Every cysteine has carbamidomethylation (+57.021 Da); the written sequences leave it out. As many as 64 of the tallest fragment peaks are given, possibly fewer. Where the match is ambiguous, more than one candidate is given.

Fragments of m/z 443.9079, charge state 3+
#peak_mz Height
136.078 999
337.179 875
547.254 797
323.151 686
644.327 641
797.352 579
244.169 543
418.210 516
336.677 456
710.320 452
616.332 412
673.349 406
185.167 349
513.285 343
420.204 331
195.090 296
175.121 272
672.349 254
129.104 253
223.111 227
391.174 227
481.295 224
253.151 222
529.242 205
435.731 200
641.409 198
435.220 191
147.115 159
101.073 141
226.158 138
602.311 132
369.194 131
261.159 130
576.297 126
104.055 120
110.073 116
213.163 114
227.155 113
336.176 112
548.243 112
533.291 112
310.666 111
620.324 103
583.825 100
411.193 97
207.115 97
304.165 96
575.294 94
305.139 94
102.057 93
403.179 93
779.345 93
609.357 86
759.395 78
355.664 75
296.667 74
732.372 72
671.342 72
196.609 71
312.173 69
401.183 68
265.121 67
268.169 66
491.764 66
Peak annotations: 102.057: immonium E, 110.073: immonium H, 136.078: immonium Y, 175.121: y1, 207.115: a2, 435.220: y7²⁺, 491.764: y8²⁺, 583.825: y10²⁺, 732.372: y6
What it could be:
* YAIIHANDEKR: 0.90
Modifications: none
Bonds covered: 5 of 10
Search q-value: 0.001
Probable co-eluting peptide: GHQPLSYENER, charge 3, m/z 443.88; its peaks: 195.090: b2, 304.165: y2, 323.151: b3, 418.210: y3, 420.204: b4, 533.291: b5, 547.254: y4, 620.324: b6, 710.320: y5, 797.352: y6

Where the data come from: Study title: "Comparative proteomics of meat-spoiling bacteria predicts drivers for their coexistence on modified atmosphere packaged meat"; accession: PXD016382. Protein cleavage by trypsin. Fragmentation: HCD; instrument: Q Exactive HF-X.